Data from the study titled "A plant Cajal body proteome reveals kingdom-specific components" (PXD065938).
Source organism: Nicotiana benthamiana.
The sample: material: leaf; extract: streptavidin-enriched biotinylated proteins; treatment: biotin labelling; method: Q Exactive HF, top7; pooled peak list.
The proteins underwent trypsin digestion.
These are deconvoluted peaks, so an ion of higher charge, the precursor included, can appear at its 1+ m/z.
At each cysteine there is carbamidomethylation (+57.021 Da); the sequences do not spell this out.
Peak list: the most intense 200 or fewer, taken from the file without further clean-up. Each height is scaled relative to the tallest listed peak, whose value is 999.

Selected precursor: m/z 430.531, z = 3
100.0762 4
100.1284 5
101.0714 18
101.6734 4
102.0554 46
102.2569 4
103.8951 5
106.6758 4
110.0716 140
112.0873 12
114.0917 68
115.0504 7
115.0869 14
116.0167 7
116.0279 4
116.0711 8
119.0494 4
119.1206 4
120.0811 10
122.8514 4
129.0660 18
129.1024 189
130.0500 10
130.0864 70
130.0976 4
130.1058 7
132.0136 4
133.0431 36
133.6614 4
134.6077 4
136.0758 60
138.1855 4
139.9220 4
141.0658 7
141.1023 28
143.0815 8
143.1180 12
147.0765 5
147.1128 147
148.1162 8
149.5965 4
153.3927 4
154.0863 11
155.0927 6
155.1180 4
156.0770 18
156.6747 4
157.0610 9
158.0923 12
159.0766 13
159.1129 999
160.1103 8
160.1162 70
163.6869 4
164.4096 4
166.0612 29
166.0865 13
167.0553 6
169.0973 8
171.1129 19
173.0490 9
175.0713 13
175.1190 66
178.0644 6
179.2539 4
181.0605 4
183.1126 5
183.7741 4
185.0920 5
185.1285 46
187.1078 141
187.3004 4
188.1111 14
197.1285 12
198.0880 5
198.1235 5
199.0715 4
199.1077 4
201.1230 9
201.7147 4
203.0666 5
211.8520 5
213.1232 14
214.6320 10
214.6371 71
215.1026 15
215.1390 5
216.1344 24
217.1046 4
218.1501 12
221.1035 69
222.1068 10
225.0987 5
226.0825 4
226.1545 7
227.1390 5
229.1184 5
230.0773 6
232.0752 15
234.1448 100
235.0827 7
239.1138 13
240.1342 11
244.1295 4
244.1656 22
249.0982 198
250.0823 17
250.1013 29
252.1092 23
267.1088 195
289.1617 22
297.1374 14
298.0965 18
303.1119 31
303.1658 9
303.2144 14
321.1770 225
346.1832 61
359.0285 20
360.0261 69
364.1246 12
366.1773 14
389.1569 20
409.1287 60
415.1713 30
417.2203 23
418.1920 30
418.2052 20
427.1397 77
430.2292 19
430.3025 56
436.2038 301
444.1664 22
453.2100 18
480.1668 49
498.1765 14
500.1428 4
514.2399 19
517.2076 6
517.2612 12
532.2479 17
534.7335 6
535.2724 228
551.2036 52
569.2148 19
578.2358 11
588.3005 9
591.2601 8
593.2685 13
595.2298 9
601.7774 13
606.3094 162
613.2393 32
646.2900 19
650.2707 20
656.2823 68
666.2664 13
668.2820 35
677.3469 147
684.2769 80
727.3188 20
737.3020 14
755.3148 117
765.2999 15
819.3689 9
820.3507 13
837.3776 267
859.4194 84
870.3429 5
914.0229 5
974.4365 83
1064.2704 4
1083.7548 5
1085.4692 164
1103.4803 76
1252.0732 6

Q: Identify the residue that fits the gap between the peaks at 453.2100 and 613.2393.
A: The residue mass of cysteine (C) with carbamidomethylation is 160.0306, which matches the gap of 160.0293.

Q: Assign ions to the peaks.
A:
| m/z | ion |
|---|---|
| 102.0554 | Imm-E |
| 110.0716 | Imm-H |
| 115.0869 | int AA-CO |
| 129.1024 | y1-H2O |
| 130.0864 | y1-NH3 |
| 133.0431 | Imm-C(cam) |
| 143.0815 | int AA |
| 143.1180 | int AV-CO |
| 147.0765 | int SS-CO |
| 147.1128 | y1 |
| 148.1162 | y1 iso1 |
| 157.0610 | int SS-H2O |
| 159.1129 | a2 |
| 160.1162 | a2 iso1 |
| 169.0973 | b2-H2O |
| 171.1129 | int AV |
| 175.0713 | int SS |
| 187.1078 | b2 |
| 188.1111 | b2 iso1 |
| 201.1230 | int VE-CO |
| 203.0666 | int DS |
| 215.1026 | int VD |
| 216.1344 | y2-H2O |
| 229.1184 | int VE |
| 232.0752 | int CA |
| 234.1448 | y2 |
| 239.1138 | int EH-CO |
| 249.0982 | int EH-H2O |
| 250.1013 | int EH-H2O iso1 |
| 267.1088 | int EH |
| 298.0965 | int HC |
| 303.1119 | int CAA |
| 303.1658 | y3-H2O |
| 321.1770 | y3 |
| 366.1773 | int VEH |
| 409.1287 | int EHC-H2O |
| 418.1920 | y4-H2O |
| 427.1397 | int EHC |
| 436.2038 | y4 |
| 453.2100 | b4 |
| 498.1765 | int EHCA |
| 517.2612 | y5-H2O |
| 535.2724 | y5 |
| 588.3005 | y6-H2O |
| 593.2685 | y11-NH3++ |
| 595.2298 | b5-H2O |
| 601.7774 | y11++ |
| 606.3094 | y6 |
| 613.2393 | b5 |
| 656.2823 | a6 |
| 666.2664 | b6-H2O |
| 677.3469 | y7 |
| 684.2769 | b6 |
| 727.3188 | a7 |
| 737.3020 | b7-H2O |
| 755.3148 | b7 |
| 819.3689 | y8-H2O |
| 820.3507 | y8-NH3 |
| 837.3776 | y8 |
| 974.4365 | y9 |
| 1085.4692 | y10-H2O |
| 1103.4803 | y10 |

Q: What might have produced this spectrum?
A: SVEHCAAVDSSK
Estimated confidence: firm, 99%

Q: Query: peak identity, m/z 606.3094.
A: The peak at m/z 606.3094 belongs to y6, i.e. the last 6 residues (AVDSSK), charge 1+.